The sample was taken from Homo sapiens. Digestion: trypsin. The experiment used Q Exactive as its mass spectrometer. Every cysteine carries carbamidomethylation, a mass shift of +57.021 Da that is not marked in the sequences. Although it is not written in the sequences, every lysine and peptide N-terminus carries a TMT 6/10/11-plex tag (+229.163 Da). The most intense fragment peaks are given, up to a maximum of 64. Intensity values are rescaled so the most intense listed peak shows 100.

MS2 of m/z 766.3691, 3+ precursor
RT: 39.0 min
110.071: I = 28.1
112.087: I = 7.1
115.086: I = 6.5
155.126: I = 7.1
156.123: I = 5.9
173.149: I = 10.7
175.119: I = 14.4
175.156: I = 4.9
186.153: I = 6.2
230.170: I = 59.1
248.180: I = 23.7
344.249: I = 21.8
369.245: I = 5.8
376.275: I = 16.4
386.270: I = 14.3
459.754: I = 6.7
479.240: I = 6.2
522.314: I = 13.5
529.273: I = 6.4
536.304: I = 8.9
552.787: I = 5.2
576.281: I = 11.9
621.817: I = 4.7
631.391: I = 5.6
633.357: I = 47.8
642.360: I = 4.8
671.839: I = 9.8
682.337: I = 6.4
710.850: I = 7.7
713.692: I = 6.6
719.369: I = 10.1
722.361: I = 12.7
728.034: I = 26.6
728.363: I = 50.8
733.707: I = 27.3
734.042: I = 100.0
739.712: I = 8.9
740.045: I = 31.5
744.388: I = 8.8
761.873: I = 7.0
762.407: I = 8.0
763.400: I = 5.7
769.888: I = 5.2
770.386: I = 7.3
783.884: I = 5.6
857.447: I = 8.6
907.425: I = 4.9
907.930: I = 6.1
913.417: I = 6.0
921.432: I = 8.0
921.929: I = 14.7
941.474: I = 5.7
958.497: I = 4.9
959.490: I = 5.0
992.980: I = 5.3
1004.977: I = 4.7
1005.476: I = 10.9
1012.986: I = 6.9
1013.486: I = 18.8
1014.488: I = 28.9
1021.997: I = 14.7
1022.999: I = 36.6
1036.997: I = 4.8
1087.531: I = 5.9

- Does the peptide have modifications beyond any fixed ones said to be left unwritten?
  Yes, the peptide carries phosphorylation on S4.

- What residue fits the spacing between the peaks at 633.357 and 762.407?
  Here the gap is 129.050, a match for glutamate (E) with its residue mass of 129.043.

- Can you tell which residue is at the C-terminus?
  K, lysine.

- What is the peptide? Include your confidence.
  RCLS[+79.9663]ETHGEREPCK
Estimated confidence: fairly confident
Alternatives: RCLSET[+79.9663]HGEREPCK (doubtful)

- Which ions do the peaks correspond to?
  y1 (376.275) | y2 (536.304) | y3 (633.357) | y4 (762.407) | y5²⁺ (459.754) | y7²⁺ (552.787) | y9²⁺ (671.839) | b1 (386.270) | y4-H2O (744.388) | y7-NH3 (1087.531) | y13-H3PO4²⁺ (907.425) | b2-NH3 (529.273) | b3-NH3 (642.360) | b5-H3PO4 (857.447) | b6-H3PO4 (958.497) | b10-H3PO4²⁺ (719.369) | b11-H3PO4²⁺ (783.884) | a3 (631.391) | precursor-H3PO4³⁺ (733.707) | Imm-H (110.071) | Imm-R-NH3 (112.087) | whole tag (230.170) | y13-H3PO4²⁺ isotope (907.930)

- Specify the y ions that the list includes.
  y1, y2, y3, y4, y5, y7 and y9.

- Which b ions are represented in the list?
  b1.

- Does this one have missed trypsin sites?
  2 skipped, after R1 and R10.

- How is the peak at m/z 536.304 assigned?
  Ion: y2. m/z: 536.304. Corresponds to the last 2 residues (CK), charge 1+.